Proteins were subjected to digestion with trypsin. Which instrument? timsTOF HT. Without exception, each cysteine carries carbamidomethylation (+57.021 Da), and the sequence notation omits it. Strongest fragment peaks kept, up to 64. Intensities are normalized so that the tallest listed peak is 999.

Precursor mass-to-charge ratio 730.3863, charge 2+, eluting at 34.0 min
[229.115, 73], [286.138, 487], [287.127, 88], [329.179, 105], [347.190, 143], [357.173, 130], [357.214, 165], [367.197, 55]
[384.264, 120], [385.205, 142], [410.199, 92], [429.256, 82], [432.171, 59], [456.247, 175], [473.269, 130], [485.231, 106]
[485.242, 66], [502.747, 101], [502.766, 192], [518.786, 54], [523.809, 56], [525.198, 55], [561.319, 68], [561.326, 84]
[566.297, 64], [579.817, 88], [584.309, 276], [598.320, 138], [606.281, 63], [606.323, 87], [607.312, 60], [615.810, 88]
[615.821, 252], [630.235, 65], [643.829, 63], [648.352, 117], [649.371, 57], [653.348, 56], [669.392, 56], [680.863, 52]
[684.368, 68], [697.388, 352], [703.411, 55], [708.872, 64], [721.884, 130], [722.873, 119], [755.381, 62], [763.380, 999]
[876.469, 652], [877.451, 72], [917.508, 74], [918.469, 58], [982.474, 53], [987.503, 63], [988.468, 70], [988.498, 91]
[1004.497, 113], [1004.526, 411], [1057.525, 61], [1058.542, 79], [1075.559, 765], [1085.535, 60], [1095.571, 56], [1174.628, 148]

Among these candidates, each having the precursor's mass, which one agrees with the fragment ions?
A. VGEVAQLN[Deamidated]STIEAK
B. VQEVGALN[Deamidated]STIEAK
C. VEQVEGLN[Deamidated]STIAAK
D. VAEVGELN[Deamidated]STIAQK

Result: A, VGEVAQLN[Deamidated]STIEAK. Totals of matched b and y ions: 15 for A, 12 for B, 7 for C and 4 for D.

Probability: 99%
Marked peaks:
y7 763.380
y10 1075.559
y8 876.469
b3 286.138
y9 1004.526
b7 697.388
b6 584.309
y9^2 502.766
b5 456.247
a4 357.214
y11 1174.628
y3 347.190
b4 385.205
parent-NH3^2 721.884
y6 648.352
y3-H2O 329.179
y5 561.326
y10-NH3 1058.542
b6-H2O 566.297
y12-NH3^2 643.829
y9-NH3 987.503
a7 669.392
b11-H2O 1095.571
b4-H2O 367.197
b10-H2O 982.474
y13^2 680.863